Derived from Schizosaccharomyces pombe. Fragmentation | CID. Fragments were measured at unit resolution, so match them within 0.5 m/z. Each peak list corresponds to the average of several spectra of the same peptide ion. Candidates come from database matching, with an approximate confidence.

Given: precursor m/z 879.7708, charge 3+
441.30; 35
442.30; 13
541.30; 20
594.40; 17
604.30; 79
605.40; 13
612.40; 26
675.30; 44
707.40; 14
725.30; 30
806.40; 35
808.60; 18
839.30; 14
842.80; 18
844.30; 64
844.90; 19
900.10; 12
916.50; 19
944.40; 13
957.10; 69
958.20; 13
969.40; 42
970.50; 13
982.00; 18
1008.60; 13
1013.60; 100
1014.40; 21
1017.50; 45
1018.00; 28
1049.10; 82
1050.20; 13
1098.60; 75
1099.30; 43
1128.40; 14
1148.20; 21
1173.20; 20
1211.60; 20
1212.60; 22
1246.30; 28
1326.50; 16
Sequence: TIQVVAINDPFIDLEYMAYM(+15.99)FK 99%
Modified residues: oxidation on M20 | Backbone bonds with an ion: 14 of 21 | Protein match: Glyceraldehyde-3-phosphate dehydrogenase 1 (tdh1, P78958) | Protein positions: 27-48 | Species: Schizosaccharomyces pombe | Order not shown by the fragments: T1-Q3, P10-I12, L14-E15, M20-F21
Marked peaks:
441.30 → y3 +M(+15.99)FK
604.30 → y4 +Y
675.30 → y5 +A
806.40 → y6 +M
969.40 → y7 +Y
1211.60 → y9 +LE
1326.50 → y10 +D
842.80 → y13^2 +PFI
900.10 → y14^2 +D
957.10 → y15^2 +N
1013.60 → y16^2 +I
1049.10 → y17^2 +A
1148.20 → y19^2 +VV
541.30 → b5
612.40 → b6 +A
916.50 → b16^2
982.00 → b17^2 +M
1017.50 → b18^2 +A
1099.30 → b19^2 +Y
1246.30 → b21^2 +M(+15.99)F
594.40 → b6-H2O
707.40 → b7-H2O
1008.60 → b18-H2O^2
1098.60 → y18^2 or y8
605.40 → y4 iso1
970.50 → y7 iso1